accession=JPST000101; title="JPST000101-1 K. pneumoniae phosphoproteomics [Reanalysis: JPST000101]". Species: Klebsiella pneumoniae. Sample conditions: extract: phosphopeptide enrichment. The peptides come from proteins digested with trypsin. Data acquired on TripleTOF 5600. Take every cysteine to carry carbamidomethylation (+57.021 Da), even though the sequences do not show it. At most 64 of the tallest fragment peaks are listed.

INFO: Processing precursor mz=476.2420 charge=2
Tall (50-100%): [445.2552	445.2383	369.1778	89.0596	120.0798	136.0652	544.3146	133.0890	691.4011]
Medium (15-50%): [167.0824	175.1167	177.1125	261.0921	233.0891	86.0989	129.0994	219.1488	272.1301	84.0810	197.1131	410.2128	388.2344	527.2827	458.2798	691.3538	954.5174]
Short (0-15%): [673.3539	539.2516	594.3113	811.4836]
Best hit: EMFVGVNR, probable
Formula: C41H66N12O12S
Calculated monoisotopic mass: 950.4644 Da
Precursor mass error: +5.3 ppm
Bond coverage: 5 of 7
Precursor neutral mass: 950.469 Da
Assignments:
- immonium F, 120.0798
- y1, 175.1167
- b2, 261.0921
- y2-17, 272.1301
- y3, 388.2344
- y4, 445.2552
- y5, 544.3146
- y6, 691.4011